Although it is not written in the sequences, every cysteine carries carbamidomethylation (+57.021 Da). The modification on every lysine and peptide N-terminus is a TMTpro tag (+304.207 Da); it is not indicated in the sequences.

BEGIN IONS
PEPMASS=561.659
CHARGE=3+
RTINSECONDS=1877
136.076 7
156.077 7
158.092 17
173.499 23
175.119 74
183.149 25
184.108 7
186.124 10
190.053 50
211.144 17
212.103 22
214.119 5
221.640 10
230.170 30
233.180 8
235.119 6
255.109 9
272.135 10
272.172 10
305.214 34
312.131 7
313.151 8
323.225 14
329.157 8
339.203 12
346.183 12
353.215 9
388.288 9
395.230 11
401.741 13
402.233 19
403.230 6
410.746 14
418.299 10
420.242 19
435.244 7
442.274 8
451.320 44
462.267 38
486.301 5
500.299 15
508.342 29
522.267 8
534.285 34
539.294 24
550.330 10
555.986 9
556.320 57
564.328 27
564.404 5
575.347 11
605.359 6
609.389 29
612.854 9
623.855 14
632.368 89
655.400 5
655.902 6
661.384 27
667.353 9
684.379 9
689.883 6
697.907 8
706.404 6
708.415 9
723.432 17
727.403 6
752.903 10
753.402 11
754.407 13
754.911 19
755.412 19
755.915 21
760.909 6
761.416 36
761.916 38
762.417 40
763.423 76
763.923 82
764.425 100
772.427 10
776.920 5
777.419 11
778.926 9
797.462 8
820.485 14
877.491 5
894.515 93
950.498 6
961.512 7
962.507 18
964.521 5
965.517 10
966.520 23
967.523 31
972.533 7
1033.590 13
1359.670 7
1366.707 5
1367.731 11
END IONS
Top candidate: DNVRPLQPLGNR
Confidence: 99%
Elemental formula: C66[13C]7H124N22[15N]2O21 | Monoisotopic mass: 1681.9548 Da | Bond coverage: 10 of 11 | Observed mass: 1681.955 Da | Stretches of unproven order: V3-R4
What each peak is: y1-NH3 158.092, y1 175.119, y2-NH3 272.135, cleaved tag 305.214, y3-NH3 329.157, internal-PLQ 339.203, y3 346.183, b4²⁺ 395.230, b1 420.242, b5-NH3²⁺ 435.244, b6²⁺ 500.299, b2 534.285, y5-NH3 539.294, prec-NH3³⁺ 555.986, y5 556.320, b7²⁺ 564.328, y10²⁺ 575.347, a3 605.359, b8²⁺ 612.854, y11-NH3²⁺ 623.855, y11²⁺ 632.368, y6-NH3 667.353, y6 684.379, b10²⁺ 697.907, b4-NH3 772.427, y7 797.462, y8-NH3 877.491, y8 894.515, y9-NH3 1033.590

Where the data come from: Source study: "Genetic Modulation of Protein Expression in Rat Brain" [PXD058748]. Material from Rattus norvegicus was analysed. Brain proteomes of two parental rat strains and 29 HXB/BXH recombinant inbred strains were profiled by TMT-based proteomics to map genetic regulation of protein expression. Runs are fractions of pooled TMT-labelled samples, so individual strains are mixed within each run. Experimental condition: material: whole brain. The proteins underwent trypsin digestion. Precursors were fragmented using HCD; instrument: Orbitrap Fusion.